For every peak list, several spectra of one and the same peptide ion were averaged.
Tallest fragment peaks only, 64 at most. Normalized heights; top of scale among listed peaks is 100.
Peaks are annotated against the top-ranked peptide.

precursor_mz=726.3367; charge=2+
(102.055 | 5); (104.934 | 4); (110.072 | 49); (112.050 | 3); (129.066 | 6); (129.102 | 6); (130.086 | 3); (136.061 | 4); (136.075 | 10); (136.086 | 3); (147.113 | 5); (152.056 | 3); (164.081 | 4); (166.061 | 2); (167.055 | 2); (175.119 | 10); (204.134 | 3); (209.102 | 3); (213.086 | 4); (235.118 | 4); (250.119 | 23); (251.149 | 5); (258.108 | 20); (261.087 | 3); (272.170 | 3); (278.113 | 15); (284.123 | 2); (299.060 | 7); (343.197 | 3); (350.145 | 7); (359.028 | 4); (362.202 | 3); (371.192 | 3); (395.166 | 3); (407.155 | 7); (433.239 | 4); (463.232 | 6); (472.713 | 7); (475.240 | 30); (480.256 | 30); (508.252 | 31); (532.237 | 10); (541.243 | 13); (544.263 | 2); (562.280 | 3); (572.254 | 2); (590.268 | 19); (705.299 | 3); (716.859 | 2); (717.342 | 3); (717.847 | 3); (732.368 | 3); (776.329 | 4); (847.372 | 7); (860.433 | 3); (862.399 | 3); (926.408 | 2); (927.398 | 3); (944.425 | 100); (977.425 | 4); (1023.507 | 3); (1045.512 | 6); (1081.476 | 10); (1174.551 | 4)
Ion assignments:
y1 175.119
y3 475.240
y4 590.268
y5 705.299
y6 776.329
y7 847.372
y8 944.425
y8^2 472.713
y9 1081.476
y9^2 541.243
b2 129.066
b3 258.108
b4 371.192
b5 508.252
b9 862.399
b10 977.425
y4-H2O 572.254
y8-H2O 926.408
y8-NH3 927.398
y9-H2O^2 532.237
a4 343.197
a5 480.256
parent-H2O^2 717.342
int(HP) 235.118
int(IH) 251.149
imm E 102.055
imm H 110.072
parent-H2O^2 iso1 717.847
Candidates, best first:
- AGEIHPAADN(deam)NWR, probability 99%
Modifications: deamidation on N10 | Molecular formula: C62H90N20O21 | Explained intensity: 69% | Species: Escherichia coli

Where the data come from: Taxon: Escherichia coli. The technique used to fragment the peptides was HCD.